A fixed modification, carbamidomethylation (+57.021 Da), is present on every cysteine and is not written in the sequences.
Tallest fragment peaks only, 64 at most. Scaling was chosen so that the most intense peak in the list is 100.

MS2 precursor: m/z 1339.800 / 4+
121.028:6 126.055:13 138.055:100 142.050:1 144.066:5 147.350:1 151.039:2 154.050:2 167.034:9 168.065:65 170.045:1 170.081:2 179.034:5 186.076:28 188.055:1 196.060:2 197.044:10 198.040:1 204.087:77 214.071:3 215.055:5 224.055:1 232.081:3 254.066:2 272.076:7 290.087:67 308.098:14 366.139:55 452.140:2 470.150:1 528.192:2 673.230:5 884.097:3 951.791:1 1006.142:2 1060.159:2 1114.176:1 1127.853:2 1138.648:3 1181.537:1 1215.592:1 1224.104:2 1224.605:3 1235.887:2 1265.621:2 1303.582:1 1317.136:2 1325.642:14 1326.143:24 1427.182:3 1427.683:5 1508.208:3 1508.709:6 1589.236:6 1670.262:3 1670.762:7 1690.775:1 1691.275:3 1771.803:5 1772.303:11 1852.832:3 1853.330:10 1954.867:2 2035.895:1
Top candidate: unassigned

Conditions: Species: Mus musculus. Sample details: material: blood plasma. Proteins were subjected to digestion with trypsin. Fragmentation | HCD.